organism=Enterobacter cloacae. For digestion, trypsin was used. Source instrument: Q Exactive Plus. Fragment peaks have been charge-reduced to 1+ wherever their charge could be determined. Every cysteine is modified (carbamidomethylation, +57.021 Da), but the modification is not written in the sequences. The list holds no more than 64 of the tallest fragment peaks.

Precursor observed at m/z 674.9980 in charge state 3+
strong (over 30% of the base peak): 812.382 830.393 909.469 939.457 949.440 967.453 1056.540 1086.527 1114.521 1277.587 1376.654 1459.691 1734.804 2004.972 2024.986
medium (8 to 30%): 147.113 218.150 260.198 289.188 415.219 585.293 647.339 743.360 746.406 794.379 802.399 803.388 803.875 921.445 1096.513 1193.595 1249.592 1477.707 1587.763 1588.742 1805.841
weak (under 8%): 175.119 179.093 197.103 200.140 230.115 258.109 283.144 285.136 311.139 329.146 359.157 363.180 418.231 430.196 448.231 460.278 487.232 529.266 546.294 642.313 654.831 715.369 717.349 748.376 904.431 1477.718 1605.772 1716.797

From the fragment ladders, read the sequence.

With m/z 674.9980 and charge 3+, the precursor has a neutral mass of 2021.972 Da.

Here is the y series, read from the C-terminus and starting from water plus a proton (19.018):
y1 147.113: +128.095 = K
y2 218.150: +71.037 = A
y3 289.188: +71.038 = A
y4 418.231: +129.043 = E
y5 546.294: +128.063 = Q
y6 647.339: +101.045 = T
y7 746.406: +99.067 = V
y8 909.469: +163.063 = Y
y9 1056.540: +147.071 = F
y10 1193.595: +137.055 = H
What is left from the last y ion to MH+: 829.38 = a gap, not read here

b series from the N-terminal end, starting value H+ (1.007):
b? 448.231: +447.224 = a gap, not read here
b? 585.293: +137.062 = H
b? 642.313: +57.020 = G
b? 743.360: +101.047 = T
b? 830.393: +87.033 = S
b? 967.453: +137.060 = H
b? 1114.521: +147.068 = F
b? 1277.587: +163.066 = Y
b? 1376.654: +99.067 = V
b? 1477.707: +101.053 = T
b? 1605.772: +128.065 = Q
b? 1734.804: +129.032 = E
b? 1805.841: +71.037 = A
Going from the last b ion to the whole peptide (MH+ minus water): 199.13 = a mass that would fit A + K

What the steps support is [447.224 Da]HGTSHFYVTQEAAK; they leave the rest open.

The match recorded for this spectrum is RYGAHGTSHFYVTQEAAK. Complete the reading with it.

Gap 447.224 -> RYGA (447.223)
Total: 2021.971 Da calculated, 2021.972 Da from the precursor.

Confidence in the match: 99%
Ion assignments:
939.457: a9
967.453: b9
909.469: y8
1277.587: b11
1734.804: b15
1114.521: b10
1376.654: b12
1056.540: y9
949.440: b9-H2O
1086.527: a10
1459.691: b13-H2O
830.393: b8
812.382: b8-H2O
647.339: y6
746.406: y7
147.113: y1
743.360: b7
1805.841: b16
1249.592: a11
218.150: y2
1477.707: b13
585.293: b5
803.388: b14 2+
289.188: y3
1588.742: b14-NH3
1193.595: y10
1587.763: b14-H2O
794.379: b14-H2O 2+
1096.513: b10-H2O
802.399: a8
1716.797: b15-H2O
418.231: y4
1605.772: b14
448.231: b4
430.196: int(TQEA)
642.313: b6
546.294: y5
230.115: int(TQ)
258.109: int(QE)
715.369: a7
359.157: int(TQE)
329.146: int(QEA)
200.140: y2-H2O
283.144: int(FY-CO)
363.180: b7-H2O 2+
311.139: int(FY)
285.136: int(HF)
529.266: y5-NH3